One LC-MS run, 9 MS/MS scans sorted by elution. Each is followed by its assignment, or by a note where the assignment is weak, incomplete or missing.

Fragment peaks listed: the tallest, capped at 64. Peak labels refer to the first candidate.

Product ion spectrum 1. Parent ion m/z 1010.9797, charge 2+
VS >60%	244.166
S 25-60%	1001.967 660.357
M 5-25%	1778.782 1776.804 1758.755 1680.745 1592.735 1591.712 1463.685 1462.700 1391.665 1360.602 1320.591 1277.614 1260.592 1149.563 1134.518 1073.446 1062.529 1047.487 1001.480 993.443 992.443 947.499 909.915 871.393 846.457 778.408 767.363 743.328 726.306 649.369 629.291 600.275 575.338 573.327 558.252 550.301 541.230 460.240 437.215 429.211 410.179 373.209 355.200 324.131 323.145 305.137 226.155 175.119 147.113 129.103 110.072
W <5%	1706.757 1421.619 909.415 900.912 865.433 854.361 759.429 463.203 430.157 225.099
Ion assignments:
| m/z | ion |
|---|---|
| 147.113 | y1 +K |
| 244.166 | y2 +P |
| 373.209 | y3 +E |
| 460.240 | y4 +S |
| 573.327 | y5 +L |
| 660.357 | y6 +S |
| 759.429 | y7 +V |
| 846.457 | y8 +S |
| 947.499 | y9 +T |
| 1062.529 | y10 +D |
| 1149.563 | y11 +S |
| 1277.614 | y12 +Q |
| 1391.665 | y13 +N |
| 1462.700 | y14 +A |
| 1706.757 | y16 +DE |
| 429.211 | b4 |
| 558.252 | b5 +E |
| 629.291 | b6 +A |
| 743.328 | b7 +N |
| 871.393 | b8 +Q |
| 1073.446 | b10 +SD |
| 1360.602 | b13 +TSV |
| 1776.804 | b17 |
| 129.103 | y1-H2O |
| 226.155 | y2-H2O |
| 355.200 | y3-H2O |
| 1260.592 | y12-NH3 |
| 541.230 | b5-NH3 |
| 726.306 | b7-NH3 |
| 854.361 | b8-NH3 |
| 1758.755 | b17-H2O |
| 1001.480 | precursor-H2O^2 |
| 1001.967 | precursor-NH3^2 |
| 430.157 | internal ANDE |
First choice: KANDEANQSDTSVSLSEPK isolated at M+1
Confidence: 0.99
Formula: C81H134N24O36; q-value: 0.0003

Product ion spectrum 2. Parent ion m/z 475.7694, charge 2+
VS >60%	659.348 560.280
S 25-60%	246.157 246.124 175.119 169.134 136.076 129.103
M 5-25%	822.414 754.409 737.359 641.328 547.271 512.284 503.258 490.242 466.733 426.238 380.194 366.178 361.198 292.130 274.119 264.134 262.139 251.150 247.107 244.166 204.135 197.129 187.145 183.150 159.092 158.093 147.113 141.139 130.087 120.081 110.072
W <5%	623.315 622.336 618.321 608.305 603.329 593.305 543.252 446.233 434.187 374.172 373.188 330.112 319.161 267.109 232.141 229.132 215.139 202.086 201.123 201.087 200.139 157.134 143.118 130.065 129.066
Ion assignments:
| m/z | ion |
|---|---|
| 147.113 | y1 +K |
| 262.139 | y2 +D |
| 512.284 | y4 +HL |
| 641.328 | y5 +E |
| 754.409 | y6 +I |
| 197.129 | b2 +(+26.02)-VA |
| 129.103 | y1-H2O |
| 130.087 | y1-NH3 |
| 623.315 | y5-H2O |
| 169.134 | a2 |
| 110.072 | H immonium |
First choice: (+26.02)-VAIEHLDK
Confidence: 0.65
Other possibilities: none of these, probability 0.35

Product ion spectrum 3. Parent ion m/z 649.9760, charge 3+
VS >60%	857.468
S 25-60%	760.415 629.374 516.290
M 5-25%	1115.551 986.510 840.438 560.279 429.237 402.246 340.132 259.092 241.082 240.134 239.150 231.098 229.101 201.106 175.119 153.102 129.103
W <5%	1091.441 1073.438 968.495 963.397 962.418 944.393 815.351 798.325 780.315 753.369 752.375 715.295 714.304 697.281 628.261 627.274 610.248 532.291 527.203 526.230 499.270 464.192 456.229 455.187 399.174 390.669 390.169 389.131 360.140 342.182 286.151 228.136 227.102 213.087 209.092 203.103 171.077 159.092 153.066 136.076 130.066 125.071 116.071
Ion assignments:
| m/z | ion |
|---|---|
| 175.119 | y1 +R |
| 402.246 | y3 +VQ |
| 516.290 | y4 +N |
| 629.374 | y5 +L |
| 760.415 | y6 +M |
| 857.468 | y7 +P |
| 429.237 | y7^2 |
| 986.510 | y8 +E |
| 1115.551 | y9 +E |
| 1091.441 | b10 |
| 286.151 | y2-NH3 |
| 840.438 | y7-NH3 |
| 968.495 | y8-H2O |
| 239.150 | b2-H2O |
| 240.134 | b2-NH3 |
| 526.230 | b5-H2O |
| 627.274 | b6-H2O |
| 628.261 | b6-NH3 |
| 714.304 | b7-H2O |
| 715.295 | b7-NH3 |
| 815.351 | b8-H2O |
| 944.393 | b9-H2O |
| 1073.438 | b10-H2O |
| 201.106 | internal PM-CO |
| 203.103 | internal TE-CO |
| 209.092 | internal EP-H2O |
| 213.087 | internal TE-H2O |
| 227.102 | internal EP |
| 228.136 | internal LN |
| 229.101 | internal PM |
| 231.098 | internal TE |
| 241.082 | internal EE-H2O |
| 259.092 | internal EE |
| 342.182 | internal PML |
| 360.140 | internal TEE |
| 389.131 | internal N(+0.98)GDT |
| 456.229 | internal PMLN |
First choice: QKN(+0.98)GDTSTEEPMLNVQR
Confidence: 0.99
Formula: C78H130N24O32S; Precursor error: +3.0 ppm

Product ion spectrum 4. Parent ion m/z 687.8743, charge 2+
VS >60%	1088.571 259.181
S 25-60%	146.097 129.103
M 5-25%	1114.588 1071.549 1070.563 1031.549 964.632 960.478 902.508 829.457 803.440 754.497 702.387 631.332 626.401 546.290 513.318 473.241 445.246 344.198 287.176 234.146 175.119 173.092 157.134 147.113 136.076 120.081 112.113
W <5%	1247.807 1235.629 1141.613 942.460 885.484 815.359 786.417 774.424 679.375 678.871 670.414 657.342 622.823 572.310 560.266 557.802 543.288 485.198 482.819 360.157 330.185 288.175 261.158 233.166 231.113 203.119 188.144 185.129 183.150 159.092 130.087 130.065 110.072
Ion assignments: none
First choice: no confident match

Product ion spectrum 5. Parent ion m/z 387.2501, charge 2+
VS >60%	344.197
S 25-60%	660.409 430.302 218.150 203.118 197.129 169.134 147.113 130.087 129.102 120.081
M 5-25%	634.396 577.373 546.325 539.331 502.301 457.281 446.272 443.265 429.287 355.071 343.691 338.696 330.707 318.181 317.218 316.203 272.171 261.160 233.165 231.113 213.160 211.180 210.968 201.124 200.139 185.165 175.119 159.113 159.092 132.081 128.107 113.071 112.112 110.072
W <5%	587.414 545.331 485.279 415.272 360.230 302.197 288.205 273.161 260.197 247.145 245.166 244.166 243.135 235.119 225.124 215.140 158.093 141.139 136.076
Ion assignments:
| m/z | ion |
|---|---|
| 147.113 | y1 +K |
| 218.150 | y2 +A |
| 317.218 | y3 +V |
| 430.302 | y4 +L |
| 577.373 | y5 +F |
| 634.396 | y6 +G |
| 197.129 | b2 +(+26.02)-LG |
| 344.197 | b3 +F |
| 457.281 | b4 +L |
| 129.102 | y1-H2O |
| 130.087 | y1-NH3 |
| 200.139 | y2-H2O |
| 201.124 | y2-NH3 |
| 112.112 | a1 |
| 169.134 | a2 |
| 316.203 | a3 |
| 429.287 | a4 |
| 185.165 | internal LV-CO |
| 213.160 | internal LV |
| 233.165 | internal FL-CO |
| 261.160 | internal FL |
| 318.181 | internal GFL |
| 360.230 | internal FLV |
| 120.081 | F immonium |
First choice: (+26.02)-LGFLVAK
Confidence: 0.85
Other possibilities: none of these, probability 0.15
Precursor error: +1.2 ppm; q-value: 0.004

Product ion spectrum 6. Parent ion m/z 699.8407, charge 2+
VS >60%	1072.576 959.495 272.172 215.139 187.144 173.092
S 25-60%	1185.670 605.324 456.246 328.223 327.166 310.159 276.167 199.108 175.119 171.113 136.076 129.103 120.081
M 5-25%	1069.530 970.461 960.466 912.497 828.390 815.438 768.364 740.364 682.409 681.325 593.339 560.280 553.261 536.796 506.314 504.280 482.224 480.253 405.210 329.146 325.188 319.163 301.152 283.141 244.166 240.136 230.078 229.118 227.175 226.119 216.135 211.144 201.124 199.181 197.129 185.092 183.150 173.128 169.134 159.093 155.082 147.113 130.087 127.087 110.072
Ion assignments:
| m/z | ion |
|---|---|
| 147.113 | y1 +K |
| 319.163 | y3 +GD |
| 482.224 | y4 +Y |
| 553.261 | y5 +A |
| 681.325 | y6 +Q |
| 828.390 | y7 +F |
| 199.108 | b2 +(+26.02)-TA |
| 327.166 | b3 +Q |
| 129.103 | y1-H2O |
| 130.087 | y1-NH3 |
| 301.152 | y3-H2O |
| 171.113 | a2 |
| 120.081 | F immonium |
| 136.076 | Y immonium |
First choice: (+26.02)-TAQIMFQAYGDK
Confidence: 0.25
Other possibilities: none of these, probability 0.75

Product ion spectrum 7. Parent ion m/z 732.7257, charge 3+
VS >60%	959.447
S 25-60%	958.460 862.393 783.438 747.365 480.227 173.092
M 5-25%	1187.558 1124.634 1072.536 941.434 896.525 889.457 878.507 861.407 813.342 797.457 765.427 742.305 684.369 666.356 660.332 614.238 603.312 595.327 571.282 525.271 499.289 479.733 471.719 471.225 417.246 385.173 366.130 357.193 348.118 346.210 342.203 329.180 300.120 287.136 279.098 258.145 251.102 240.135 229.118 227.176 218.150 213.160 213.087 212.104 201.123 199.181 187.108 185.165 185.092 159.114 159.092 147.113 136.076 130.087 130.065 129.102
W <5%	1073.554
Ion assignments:
| m/z | ion |
|---|---|
| 147.113 | y1 +K |
| 218.150 | y2 +A |
| 346.210 | y3 +Q |
| 417.246 | y4 +A |
| 603.312 | y6 +GE |
| 660.332 | y7 +G |
| 747.365 | y8 +S |
| 862.393 | y9 +N(+0.98) |
| 959.447 | y10 +P |
| 480.227 | y10^2 |
| 1072.536 | y11 +L |
| 1187.558 | y12 +D |
| 213.160 | b2 +LV |
| 684.369 | b8 |
| 783.438 | b9 +V |
| 896.525 | b10 +L |
| 1124.634 | b12 +LD |
| 129.102 | y1-H2O |
| 130.087 | y1-NH3 |
| 201.123 | y2-NH3 |
| 329.180 | y3-NH3 |
| 941.434 | y10-H2O |
| 471.225 | y10-H2O^2 |
| 595.327 | b7-H2O |
| 666.356 | b8-H2O |
| 765.427 | b9-H2O |
| 878.507 | b10-H2O |
| 185.165 | a2 |
| 185.092 | internal PN(+0.98)-CO |
| 199.181 | internal LL-CO |
| 213.087 | internal PN(+0.98) |
| 227.176 | internal LL |
| 229.118 | internal LD |
| 240.135 | internal SAV-H2O |
| 258.145 | internal SAV |
| 287.136 | internal GASA |
| 300.120 | internal PN(+0.98)S |
| 342.203 | internal LLD |
First choice: LVGQGASAVLLDLPN(+0.98)SGGEAQAK
Confidence: 0.98
Formula: C94H158N26O34; Precursor error: +5.4 ppm; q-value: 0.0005

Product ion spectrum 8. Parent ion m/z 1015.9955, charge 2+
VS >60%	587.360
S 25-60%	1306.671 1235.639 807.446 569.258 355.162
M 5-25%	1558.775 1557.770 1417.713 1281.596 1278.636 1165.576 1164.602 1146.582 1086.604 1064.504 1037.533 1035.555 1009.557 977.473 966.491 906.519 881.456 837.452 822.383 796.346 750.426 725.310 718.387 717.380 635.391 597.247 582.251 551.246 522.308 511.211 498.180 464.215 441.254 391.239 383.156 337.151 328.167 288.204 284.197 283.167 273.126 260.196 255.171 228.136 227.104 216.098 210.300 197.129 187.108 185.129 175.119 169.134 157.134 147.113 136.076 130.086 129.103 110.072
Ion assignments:
| m/z | ion |
|---|---|
| 147.113 | y1 +K |
| 260.196 | y2 +I |
| 391.239 | y3 +M |
| 587.360 | y5 +PV |
| 750.426 | y6 +Y |
| 807.446 | y7 +G |
| 906.519 | y8 +V |
| 1035.555 | y9 +E |
| 1164.602 | y10 +E |
| 1235.639 | y11 +A |
| 1306.671 | y12 +A |
| 597.247 | b6 |
| 725.310 | b7 +Q |
| 796.346 | b8 +A |
| 129.103 | y1-H2O |
| 130.086 | y1-NH3 |
| 1146.582 | y10-H2O |
| 1417.713 | y13-NH3 |
| 569.258 | a6 |
| 441.254 | internal PVMI |
| 136.076 | Y immonium |
First choice: D(-18.01)VDDGLQAAEEVGYPVMIK
Confidence: 0.30
Other possibilities: DVDD(-18.01)GLQAAEEVGYPVMIK, probability 0.30; DVD(-18.01)DGLQAAEEVGYPVMIK, probability 0.30
The doubt is over which residue is modified.

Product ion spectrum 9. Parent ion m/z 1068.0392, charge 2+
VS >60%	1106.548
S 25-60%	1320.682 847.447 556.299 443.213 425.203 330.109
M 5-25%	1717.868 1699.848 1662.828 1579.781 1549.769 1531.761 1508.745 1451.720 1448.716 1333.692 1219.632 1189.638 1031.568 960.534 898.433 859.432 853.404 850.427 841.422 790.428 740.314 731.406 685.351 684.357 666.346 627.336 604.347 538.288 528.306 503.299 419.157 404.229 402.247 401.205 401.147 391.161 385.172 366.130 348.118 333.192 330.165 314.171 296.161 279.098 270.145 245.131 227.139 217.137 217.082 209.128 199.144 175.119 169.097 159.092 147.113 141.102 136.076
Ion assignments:
| m/z | ion |
|---|---|
| 175.119 | y1 +R |
| 402.247 | y3 +QV |
| 731.406 | y6 +TLD |
| 1106.548 | y9 +PYD |
| 1219.632 | y10 +L |
| 1320.682 | y11 +T |
| 1451.720 | y12 +M |
| 1508.745 | y13 +G |
| 1579.781 | y14 +A |
| 227.139 | b2 +(+42.01)-AL |
| 314.171 | b3 +S |
| 443.213 | b4 +E |
| 556.299 | b5 +I |
| 627.336 | b6 +A |
| 684.357 | b7 +G |
| 209.128 | b2-H2O |
| 296.161 | b3-H2O |
| 425.203 | b4-H2O |
| 538.288 | b5-H2O |
| 666.346 | b7-H2O |
| 898.433 | b9-H2O |
| 199.144 | a2 |
| 528.306 | a5 |
| 217.082 | internal SE |
| 279.098 | internal YD |
| 330.165 | internal LSE |
| 401.205 | internal SEIA |
| 136.076 | Y immonium |
First choice: (+42.01)-ALSEIAGMTLPYDTLDQVR
Confidence: 0.85
Other possibilities: none of these, probability 0.15
Formula: C93H151N23O32S; Precursor error: +1.0 ppm; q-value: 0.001

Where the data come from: The sample was obtained from Homo sapiens. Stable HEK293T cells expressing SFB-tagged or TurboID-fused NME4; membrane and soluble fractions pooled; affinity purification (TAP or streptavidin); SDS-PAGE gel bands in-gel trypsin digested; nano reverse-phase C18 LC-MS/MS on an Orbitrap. The sample: strain: HEK293T; material: cells; treatment: bait: NME4. The digesting enzyme was trypsin. Spectra were recorded on Q Exactive HF using HCD fragmentation.